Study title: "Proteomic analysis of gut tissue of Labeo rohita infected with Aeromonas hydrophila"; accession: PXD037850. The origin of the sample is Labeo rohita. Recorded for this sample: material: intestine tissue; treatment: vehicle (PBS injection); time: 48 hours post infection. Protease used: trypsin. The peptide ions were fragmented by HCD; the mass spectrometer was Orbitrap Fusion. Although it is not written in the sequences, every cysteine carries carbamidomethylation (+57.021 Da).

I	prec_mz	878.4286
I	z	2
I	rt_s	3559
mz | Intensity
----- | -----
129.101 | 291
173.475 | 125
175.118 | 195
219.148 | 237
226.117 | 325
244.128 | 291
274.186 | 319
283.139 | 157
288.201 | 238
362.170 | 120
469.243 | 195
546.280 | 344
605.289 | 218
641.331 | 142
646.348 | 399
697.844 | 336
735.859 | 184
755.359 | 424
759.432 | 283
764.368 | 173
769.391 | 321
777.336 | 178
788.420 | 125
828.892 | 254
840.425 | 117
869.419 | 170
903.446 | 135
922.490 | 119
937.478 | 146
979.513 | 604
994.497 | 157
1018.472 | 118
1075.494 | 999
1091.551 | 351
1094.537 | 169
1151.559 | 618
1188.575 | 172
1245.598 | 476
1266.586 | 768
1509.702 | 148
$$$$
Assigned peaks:
y1+ +R 175.12
y2+ +V 274.19
y7+ 788.42
y8+ +D 903.45
y9+ +D 1018.47
y10+ +G 1075.49
y11+ +I 1188.58
y12+ +G 1245.60
y14++ +PQ 735.86
y15++ +G 764.37
y16++ +E 828.89
y15-H2O++ 755.36
parent-H2O++ 869.42
int GPQ 283.14
Best candidate: VEGPQGIGDDTALNDVR
Est. probability: 99%
Mods: none; Elemental formula: C72H118N22O29; Cleavages seen: 11 of 16; Protein: Vitelline membrane outer layer 1-like protein (ROHU_022121, A0A498MYL9); Residues: 367-383